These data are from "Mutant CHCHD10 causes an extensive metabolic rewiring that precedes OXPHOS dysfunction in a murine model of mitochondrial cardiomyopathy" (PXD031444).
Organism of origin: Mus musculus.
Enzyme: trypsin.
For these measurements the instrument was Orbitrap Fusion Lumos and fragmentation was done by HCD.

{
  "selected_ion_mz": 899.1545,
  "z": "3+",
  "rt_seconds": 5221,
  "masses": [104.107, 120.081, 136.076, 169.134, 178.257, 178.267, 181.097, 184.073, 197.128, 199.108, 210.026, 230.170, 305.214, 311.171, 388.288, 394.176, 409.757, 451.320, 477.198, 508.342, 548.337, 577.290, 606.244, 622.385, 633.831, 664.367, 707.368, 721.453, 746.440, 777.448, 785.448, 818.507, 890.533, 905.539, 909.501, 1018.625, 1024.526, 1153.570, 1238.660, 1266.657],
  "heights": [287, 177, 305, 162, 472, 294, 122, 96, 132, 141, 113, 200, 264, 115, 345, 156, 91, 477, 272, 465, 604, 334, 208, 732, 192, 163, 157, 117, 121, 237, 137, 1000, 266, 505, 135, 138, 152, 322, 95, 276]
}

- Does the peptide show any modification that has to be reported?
  Yes, the peptide carries a TMTpro tag on K2 and a TMTpro tag on K18.

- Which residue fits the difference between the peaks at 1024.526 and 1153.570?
  A residue mass of 129.043, that of glutamate (E), matches the observed gap of 129.044.

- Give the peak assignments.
    451.32 y1 +K[+304.2071]
  508.34 y2 +G
  622.39 y3 +N
  721.45 y4 +V
  818.51 y5 +P
  409.76 y5²⁺
  905.54 y6 +S
  1018.63 y7 +L
  548.34 b2 +DK[+304.2071]
  746.44 b4 +PT
  909.50 b5 +Y
  1024.53 b6 +D
  1153.57 b7 +E
  577.29 b7²⁺
  1266.66 b8 +I
  633.83 b8²⁺
  707.37 b9²⁺ +F
  1238.66 a8
  169.13 internal-PV-CO
  181.10 internal-PT-H2O
  197.13 internal-PV
  199.11 internal-PT
  311.17 internal-PVN
  477.20 internal-PTYD
  606.24 internal-PTYDE
  120.08 immonium F
  136.08 immonium Y
  305.21 whole tag

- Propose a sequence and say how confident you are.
  1) DK[+304.2071]PTYDEIFYTLSPVNGK[+304.2071] - 99%

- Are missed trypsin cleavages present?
  None present.